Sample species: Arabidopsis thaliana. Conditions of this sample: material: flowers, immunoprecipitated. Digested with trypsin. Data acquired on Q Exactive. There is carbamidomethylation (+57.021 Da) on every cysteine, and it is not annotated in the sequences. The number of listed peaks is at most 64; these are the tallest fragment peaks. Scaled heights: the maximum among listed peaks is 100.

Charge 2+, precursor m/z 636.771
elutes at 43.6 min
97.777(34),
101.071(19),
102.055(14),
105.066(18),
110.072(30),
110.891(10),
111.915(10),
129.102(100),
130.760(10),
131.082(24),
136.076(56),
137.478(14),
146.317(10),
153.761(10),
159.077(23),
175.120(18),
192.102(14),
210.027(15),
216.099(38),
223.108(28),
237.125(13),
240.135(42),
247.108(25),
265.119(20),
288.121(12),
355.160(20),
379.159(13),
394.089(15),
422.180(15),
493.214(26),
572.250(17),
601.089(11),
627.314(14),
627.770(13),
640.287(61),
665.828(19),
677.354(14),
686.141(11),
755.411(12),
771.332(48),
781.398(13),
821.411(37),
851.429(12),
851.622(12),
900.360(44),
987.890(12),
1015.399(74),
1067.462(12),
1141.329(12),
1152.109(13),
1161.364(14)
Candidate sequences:
1. EKDEMFASCR | firm
Elemental formula: C51H81N15O19S2
Matched intensity: 33%
Observed mass: 1271.527 Da
Order not shown by the fragments: S8-C9
Interpreted peaks:
  102.055 a1
  175.120 y1
  240.135 b2-18
  355.160 b3-18
  422.180 y3
  493.214 y4
  572.250 y9(2+)
  627.770 p-18(2+)
  640.287 y5
  771.332 y6
  900.360 y7
  1015.399 y8